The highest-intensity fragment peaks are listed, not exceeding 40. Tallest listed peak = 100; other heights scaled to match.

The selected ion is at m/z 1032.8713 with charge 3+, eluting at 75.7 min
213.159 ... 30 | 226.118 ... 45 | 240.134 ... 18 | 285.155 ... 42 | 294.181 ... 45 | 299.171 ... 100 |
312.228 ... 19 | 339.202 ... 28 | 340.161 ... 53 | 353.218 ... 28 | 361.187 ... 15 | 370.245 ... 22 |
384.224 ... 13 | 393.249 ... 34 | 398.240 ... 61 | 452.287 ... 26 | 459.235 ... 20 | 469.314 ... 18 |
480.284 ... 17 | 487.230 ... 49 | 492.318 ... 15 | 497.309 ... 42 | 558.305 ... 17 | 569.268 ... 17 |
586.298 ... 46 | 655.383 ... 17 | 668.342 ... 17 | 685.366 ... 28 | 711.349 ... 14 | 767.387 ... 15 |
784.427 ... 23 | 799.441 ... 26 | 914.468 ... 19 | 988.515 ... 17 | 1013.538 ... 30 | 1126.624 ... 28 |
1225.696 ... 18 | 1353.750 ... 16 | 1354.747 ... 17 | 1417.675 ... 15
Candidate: HAM[Oxidation]EIIHLLTDQN[Deamidated]PIQVIVDAVVNSGPR, tentative; alternatively HAM[Oxidation]EIIHLLTDQ[Deamidated]NPIQVIVDAVVNSGPR, doubtful; alternatively HAM[Oxidation]EIIHLLTDQNPIQ[Deamidated]VIVDAVVNSGPR, doubtful; alternatively HAM[Oxidation]EIIHLLTDQNPIQVIVDAVVNSGPR isolated at M+1, doubtful
Observed mass: 3095.592 Da
Peak labels (first sequence): y10 at 1013.538 | y11 at 1126.624 | y8 at 799.441 | y9 at 914.468 | y12 at 1225.696 | y13 M+1 at 1354.747 | y13 at 1353.750 | b6 at 711.349

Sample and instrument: Peptides were generated by digestion with trypsin. MS/MS fragmentation: HCD.